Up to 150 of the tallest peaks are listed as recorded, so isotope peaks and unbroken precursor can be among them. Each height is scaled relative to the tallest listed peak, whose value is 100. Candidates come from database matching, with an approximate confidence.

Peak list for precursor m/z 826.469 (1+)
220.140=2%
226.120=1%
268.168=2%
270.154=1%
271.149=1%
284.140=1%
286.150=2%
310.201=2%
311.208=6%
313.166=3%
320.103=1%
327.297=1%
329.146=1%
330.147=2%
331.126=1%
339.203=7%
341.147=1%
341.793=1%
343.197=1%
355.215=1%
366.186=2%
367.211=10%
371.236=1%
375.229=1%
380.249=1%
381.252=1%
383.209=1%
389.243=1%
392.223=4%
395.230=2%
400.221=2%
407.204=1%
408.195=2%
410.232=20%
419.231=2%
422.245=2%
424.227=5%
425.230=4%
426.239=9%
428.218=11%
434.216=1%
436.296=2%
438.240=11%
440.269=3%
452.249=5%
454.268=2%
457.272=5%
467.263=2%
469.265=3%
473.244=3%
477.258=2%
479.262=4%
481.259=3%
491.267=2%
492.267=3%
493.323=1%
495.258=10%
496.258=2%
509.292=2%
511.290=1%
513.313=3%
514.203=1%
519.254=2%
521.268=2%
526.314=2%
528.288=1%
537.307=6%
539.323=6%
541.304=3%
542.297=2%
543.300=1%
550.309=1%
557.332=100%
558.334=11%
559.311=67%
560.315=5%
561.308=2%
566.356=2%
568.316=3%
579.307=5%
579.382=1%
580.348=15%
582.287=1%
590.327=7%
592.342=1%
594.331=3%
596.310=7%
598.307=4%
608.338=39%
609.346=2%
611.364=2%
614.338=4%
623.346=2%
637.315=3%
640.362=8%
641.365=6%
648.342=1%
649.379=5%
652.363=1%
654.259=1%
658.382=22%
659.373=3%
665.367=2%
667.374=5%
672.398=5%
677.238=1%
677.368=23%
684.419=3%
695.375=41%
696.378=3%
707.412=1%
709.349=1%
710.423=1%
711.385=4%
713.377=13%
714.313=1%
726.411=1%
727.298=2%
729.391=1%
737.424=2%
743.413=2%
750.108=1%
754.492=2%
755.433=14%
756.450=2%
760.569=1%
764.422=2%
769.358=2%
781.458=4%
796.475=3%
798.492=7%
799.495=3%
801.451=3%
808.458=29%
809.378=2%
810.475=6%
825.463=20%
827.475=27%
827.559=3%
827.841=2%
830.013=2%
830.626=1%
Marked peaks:
389.24,y4
557.33,y6
658.38,y7
755.43,y8
438.24,b5
495.26,b6
608.34,b7
695.38,b8
371.24,y4-H2O
539.32,y6-H2O
640.36,y7-H2O
737.42,y8-H2O
590.33,b7-H2O
677.37,b8-H2O
467.26,a6
580.35,a7
667.37,a8
808.46,p-H2O
226.12,int. PAG
339.20,int. PAGL
424.23,int. PTPAG
426.24,int. PAGLS
537.31,int. PTPAGL
496.26,b6+i
558.33,y6+i
609.35,b7+i
641.37,y7-H2O+i
696.38,b8+i
Top candidate: APTPAGLSL
Estimated probability: 0.99
Elemental formula: C37H63N9O12
Matched intensity: 49%
Cleavages seen: 7 of 8
Source protein: DALR anticodon-binding domain-containing protein 3 (DALRD3, Q5D0E6)
Residues the ladder does not order: P4-A5

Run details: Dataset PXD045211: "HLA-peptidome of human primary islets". Sample species: Homo sapiens. The sample: material: pancreatic islets; clinical group: non-diabetic donor; treatment: none (untreated); extract: HLA class I-bound peptides (W6/32 immunoprecipitation). No protease was added before measurement. The instrument used was timsTOF SCP.